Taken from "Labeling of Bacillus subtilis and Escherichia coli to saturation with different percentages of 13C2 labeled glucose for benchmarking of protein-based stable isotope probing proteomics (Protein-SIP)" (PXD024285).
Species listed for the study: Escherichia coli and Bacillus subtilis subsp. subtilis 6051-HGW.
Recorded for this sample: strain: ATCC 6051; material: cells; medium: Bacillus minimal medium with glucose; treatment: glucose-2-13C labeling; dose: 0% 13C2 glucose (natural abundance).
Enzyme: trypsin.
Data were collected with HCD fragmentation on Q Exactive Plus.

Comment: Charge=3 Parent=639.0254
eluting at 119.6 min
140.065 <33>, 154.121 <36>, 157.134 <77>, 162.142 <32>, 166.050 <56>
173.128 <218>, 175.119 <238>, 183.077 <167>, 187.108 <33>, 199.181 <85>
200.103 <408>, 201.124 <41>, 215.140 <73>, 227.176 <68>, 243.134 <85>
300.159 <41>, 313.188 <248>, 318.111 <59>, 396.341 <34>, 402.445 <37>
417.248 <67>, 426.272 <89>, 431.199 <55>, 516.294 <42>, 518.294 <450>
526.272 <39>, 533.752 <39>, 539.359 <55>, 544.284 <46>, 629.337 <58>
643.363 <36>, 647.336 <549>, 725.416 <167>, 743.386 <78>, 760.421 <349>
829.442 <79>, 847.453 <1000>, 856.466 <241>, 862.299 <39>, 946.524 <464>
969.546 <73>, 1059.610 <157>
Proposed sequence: AQLLIEGMIVSLETIER - near certain
Chemical formula: C84H147N21O27S
Theoretical neutral mass: 1914.0496 Da
Mass error: +2.5 ppm
Cleavages seen: 13 of 16
Source protein: Ribosomal processing cysteine protease Prp (prp, P26942)
Residues: 83-99
Measured neutral mass: 1914.054 Da
Order not shown by the fragments: A1-Q2, E6-G7, I15-E16
Fragment matches:
140.065 <33> "unknown", 154.121 <36> "unknown", 157.134 <77> "unknown", 162.142 <32> "unknown", 166.050 <56> "unknown"
173.128 <218> "internal SL-CO", 175.119 <238> "y1", 183.077 <167> "b2-NH3", 187.108 <33> "internal VS", 199.181 <85> "internal LL-CO"
200.103 <408> "b2", 201.124 <41> "internal SL", 215.140 <73> "internal TI", 227.176 <68> "internal LL", 243.134 <85> "internal IE"
300.159 <41> "internal IEG", 313.188 <248> "b3", 318.111 <59> "internal EGM", 396.341 <34> "unknown", 402.445 <37> "unknown"
417.248 <67> "y3", 426.272 <89> "b4", 431.199 <55> "internal IEGM", 516.294 <42> "unknown", 518.294 <450> "y4"
526.272 <39> "unknown", 533.752 <39> "unknown", 539.359 <55> "b5", 544.284 <46> "unknown", 629.337 <58> "unknown"
643.363 <36> "unknown", 647.336 <549> "y5", 725.416 <167> "b7", 743.386 <78> "unknown", 760.421 <349> "y6"
829.442 <79> "y7-H2O", 847.453 <1000> "y7", 856.466 <241> "b8", 862.299 <39> "unknown", 946.524 <464> "y8"
969.546 <73> "b9", 1059.610 <157> "y9"